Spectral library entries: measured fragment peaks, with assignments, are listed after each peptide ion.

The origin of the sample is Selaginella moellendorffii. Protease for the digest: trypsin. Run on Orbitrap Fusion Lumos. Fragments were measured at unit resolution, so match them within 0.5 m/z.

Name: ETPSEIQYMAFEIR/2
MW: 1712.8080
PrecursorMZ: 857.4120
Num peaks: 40
508.36 50
564.49 90 y4
586.53 45
635.63 137 y5
639.57 61 b6-H2O
723.15 54
742.75 999 y12²⁺
766.55 119 y6
767.53 66
785.63 56 b7
814.57 44
817.74 44
830.86 52
835.38 56
836.37 48
839.51 107
840.25 80
842.46 63
843.72 47
844.90 51
845.76 73
847.90 55
848.70 50
929.71 179 y7
930.64 147
948.64 45 b8
997.58 55
998.68 53
1057.73 251 y8
1058.78 96 y8 13C
1061.73 64 b9-H2O
1079.80 57 b9
1128.85 48
1132.75 56 b10-H2O
1144.76 48
1150.81 61 b10
1167.90 313
1169.01 95
1170.93 140 y9
1171.89 52 y9 13C
Reliability: 99%

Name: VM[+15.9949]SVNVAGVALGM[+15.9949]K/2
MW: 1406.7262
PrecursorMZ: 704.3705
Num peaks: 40
525.06 241
535.45 360 y5
536.37 125 y5 13C
559.70 133
565.89 128
566.58 115
603.75 277
612.60 161
646.50 185 b6
647.67 142
655.10 169 y13²⁺
672.78 632
673.73 275
675.27 116
682.53 162
683.55 160
684.69 113
686.73 392
687.63 246
689.66 181
690.65 118
691.59 358 y7
692.73 493
693.76 172
694.91 242
695.74 999 prec-H2O²⁺
696.65 279
762.59 477 y8
763.56 284 y8 13C
781.34 141
861.65 157 y9
873.59 190 b9
874.66 151
894.34 122
951.08 135
975.74 473 y10
976.75 320 y10 13C
1057.86 123
1161.92 428 y12
1162.87 260 y12 13C
Reliability: 99%

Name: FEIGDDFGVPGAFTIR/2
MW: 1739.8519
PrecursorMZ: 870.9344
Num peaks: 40
536.54 29 y4
562.43 21 b5
659.49 27 b6-H2O
677.53 30 b6
704.53 35
733.20 99 y14²⁺
761.67 999 y7
762.64 228 y7 13C
806.59 28 b7-H2O
808.64 33
815.66 30
824.58 52 b7
833.58 19
849.62 19
851.14 20
852.85 40
853.72 20
858.66 31
860.77 48 y8
861.86 29 y8 13C
917.75 151 y9
918.70 35 y9 13C
935.74 21
944.69 21
952.64 41 a9
962.70 151 b9-H2O
963.72 46 b9-H2O 13C
979.78 20
980.70 421 b9
981.66 137 b9 13C
1020.79 22
1064.86 79 y10
1065.82 32 y10 13C
1067.93 23
1179.86 38 y11
1180.87 20 y11 13C
1205.77 28 b12
1294.99 20 y12
1351.98 75 y13
1352.94 54
Reliability: 99%